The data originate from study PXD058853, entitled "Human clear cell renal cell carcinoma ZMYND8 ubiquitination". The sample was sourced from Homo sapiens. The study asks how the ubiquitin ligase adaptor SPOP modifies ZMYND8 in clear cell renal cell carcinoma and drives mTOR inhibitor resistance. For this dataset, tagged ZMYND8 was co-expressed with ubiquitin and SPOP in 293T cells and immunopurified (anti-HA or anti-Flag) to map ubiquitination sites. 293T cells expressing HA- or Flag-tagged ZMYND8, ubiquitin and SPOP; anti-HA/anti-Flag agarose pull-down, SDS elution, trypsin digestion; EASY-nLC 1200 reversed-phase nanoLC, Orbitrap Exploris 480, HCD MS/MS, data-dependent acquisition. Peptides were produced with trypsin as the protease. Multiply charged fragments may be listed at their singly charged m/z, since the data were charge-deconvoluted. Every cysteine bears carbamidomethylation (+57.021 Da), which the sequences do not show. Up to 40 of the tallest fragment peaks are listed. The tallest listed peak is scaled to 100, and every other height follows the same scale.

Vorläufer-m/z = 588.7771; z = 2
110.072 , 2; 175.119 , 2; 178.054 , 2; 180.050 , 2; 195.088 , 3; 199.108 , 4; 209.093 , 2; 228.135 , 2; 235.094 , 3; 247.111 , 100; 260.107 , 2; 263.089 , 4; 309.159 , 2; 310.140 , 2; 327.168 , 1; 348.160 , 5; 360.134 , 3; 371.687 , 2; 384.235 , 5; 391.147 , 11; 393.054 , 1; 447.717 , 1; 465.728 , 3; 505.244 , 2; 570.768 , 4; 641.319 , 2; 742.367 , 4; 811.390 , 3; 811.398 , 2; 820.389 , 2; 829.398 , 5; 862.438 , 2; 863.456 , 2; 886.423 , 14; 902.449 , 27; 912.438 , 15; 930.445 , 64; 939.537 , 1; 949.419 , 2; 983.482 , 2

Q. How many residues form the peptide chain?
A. 10 residues long.

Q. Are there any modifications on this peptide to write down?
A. No, none.

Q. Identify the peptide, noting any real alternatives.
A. VQRPCTSTPM
Assignment confidence: confident, 99%
Next best: -

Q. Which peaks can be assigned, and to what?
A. 247.111 is y2, 348.160 is y3, 949.419 is y8, 228.135 is b2, 384.235 is b3, 641.319 is b5, 742.367 is b6, 371.687 is b6++, 829.398 is b7, 930.445 is b8, 465.728 is b8++, 811.390 is b7-H2O, 912.438 is b8-H2O, 505.244 is b9-H2O++, 902.449 is a8, 199.108 is internal TP

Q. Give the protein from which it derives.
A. Ubiquitin carboxyl-terminal hydrolase 10 (USP10, Q14694), residues 452 to 461.